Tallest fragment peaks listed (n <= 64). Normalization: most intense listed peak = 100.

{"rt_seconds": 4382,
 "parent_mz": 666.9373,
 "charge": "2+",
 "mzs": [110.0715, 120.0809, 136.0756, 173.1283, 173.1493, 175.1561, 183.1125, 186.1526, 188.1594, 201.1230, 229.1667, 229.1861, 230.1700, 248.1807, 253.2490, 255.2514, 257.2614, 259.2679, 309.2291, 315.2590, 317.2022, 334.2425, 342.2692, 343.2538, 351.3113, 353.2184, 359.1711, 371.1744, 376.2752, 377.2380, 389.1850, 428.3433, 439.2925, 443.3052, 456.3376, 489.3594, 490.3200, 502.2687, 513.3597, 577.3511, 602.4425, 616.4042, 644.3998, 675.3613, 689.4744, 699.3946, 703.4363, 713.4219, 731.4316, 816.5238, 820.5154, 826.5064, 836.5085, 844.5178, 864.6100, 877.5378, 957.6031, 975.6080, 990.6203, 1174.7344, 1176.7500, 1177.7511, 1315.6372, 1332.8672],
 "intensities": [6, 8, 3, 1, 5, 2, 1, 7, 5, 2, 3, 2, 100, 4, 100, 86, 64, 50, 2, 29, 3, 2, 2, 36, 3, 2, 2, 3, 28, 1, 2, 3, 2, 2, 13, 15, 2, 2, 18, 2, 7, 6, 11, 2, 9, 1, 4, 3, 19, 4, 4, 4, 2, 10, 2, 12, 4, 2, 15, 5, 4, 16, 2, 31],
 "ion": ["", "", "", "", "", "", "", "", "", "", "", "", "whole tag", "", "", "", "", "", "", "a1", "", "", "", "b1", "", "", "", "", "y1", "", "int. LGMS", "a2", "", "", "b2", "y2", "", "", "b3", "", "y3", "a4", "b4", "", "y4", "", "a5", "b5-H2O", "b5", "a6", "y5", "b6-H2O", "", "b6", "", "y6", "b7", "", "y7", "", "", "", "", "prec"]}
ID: [TMT6plex]-ILGMSLLK[TMT6plex], 99%
Calculated mass: 1331.8616 Da | Explained intensity: 48% | From protein: Lactoylglutathione lyase (KIW84_074612, A0A9D4ZYU4) | Protein positions: 131-138 | Taxon: Pisum sativum | Neutral mass: 1331.860 Da | Residues the ladder does not order: none

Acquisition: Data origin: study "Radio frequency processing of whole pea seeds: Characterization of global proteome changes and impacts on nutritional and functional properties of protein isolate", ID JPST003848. Sample organism: Lathyrus oleraceus subsp. oleraceus. Experimental condition: material: seed protein isolate. Digestion enzyme: trypsin. Mass spectrometer used: Q Exactive.